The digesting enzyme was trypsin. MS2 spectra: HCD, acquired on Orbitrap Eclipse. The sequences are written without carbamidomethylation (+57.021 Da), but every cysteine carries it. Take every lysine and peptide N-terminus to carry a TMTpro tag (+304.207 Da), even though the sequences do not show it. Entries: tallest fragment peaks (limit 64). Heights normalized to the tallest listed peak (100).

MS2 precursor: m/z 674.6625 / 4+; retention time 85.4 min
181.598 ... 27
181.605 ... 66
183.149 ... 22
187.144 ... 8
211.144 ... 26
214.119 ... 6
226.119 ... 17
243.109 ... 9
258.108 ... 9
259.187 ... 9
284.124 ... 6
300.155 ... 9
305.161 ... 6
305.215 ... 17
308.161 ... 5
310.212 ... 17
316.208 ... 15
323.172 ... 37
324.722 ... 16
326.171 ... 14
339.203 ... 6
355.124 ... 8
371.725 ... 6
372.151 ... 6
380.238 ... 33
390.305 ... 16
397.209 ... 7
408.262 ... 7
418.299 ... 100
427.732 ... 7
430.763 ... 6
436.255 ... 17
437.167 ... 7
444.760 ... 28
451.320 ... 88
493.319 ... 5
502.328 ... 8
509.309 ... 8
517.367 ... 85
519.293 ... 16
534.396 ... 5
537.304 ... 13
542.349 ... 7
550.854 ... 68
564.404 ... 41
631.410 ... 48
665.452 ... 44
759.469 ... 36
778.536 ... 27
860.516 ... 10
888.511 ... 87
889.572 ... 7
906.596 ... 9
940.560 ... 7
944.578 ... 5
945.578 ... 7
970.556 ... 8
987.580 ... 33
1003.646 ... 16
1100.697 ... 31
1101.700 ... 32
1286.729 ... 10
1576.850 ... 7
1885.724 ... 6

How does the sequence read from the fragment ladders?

The precursor ion (m/z 674.6625, charge 4+) has a neutral mass of 2694.621 Da.

y series, reading in from the C-terminus, initial value water plus a proton (19.018):
y1 451.320: +432.302 = K(+304.21)
y2 564.404: +113.084 = L/I
y3 665.452: +101.048 = T
y4 778.536: +113.084 = L/I
y5 906.596: +128.060 = Q
y6 1003.646: +97.050 = P
y7 1100.697: +97.051 = P
Difference between MH+ and the last y ion: 1594.93 = an unread stretch

b-ion series, N-terminus onward, starting at 1.007 (a proton):
b1 418.299: +417.292 = L/I with the terminal +304.21
b2 517.367: +99.068 = V
b3 631.410: +114.043 = N
b4 759.469: +128.059 = Q
b5 888.511: +129.042 = E
b6 987.580: +99.069 = V
b(n) 1286.729: +299.149 = maybe L/I + W; order not shown

Across the two ladders, b 1286.729 to the complement of y 1100.697: 309.21 = an unread stretch

That gives LVNQEV{299.149}{309.21}PPQLTLK; these steps do not settle the rest. I and L are not distinguished.

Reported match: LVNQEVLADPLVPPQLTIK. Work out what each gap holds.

LAD accounts for the 299.149 gap (calc. 299.148).
PLV accounts for the 309.21 gap (calc. 309.205).
Whole peptide: calculated 2694.618 Da, measured 2694.621.

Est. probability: 0.99
Identified fragments: 418.299 = b(1), 451.320 = y(1), 888.511 = b(5), 517.367 = b(2), 550.854 = y(7)(2+), 631.410 = b(3), 665.452 = y(3), 564.404 = y(2), 323.172 = int PPQ, 759.469 = b(4), 987.580 = b(6), 1101.700 = y(7) iso1, 1100.697 = y(7), 778.536 = y(4), 211.144 = int PL, 183.149 = int PL-CO, 305.215 = tag ion, 226.119 = int PQ, 310.212 = int PLV, 436.255 = int PPQL, 1003.646 = y(6), 390.305 = a(1), 326.171 = int DPL, 537.304 = int PPQLT, 860.516 = a(5), 1286.729 = b(9), 906.596 = y(5), 243.109 = int NQ, 300.155 = int LAD, 258.108 = int QE, 970.556 = b(6)-NH3, 502.328 = y(6)(2+), 397.209 = int LADP, 889.572 = y(5)-NH3, 339.203 = int PQL, 372.151 = int NQE, 284.124 = int ADP, 214.119 = int VN, 493.319 = y(6)-H2O(2+)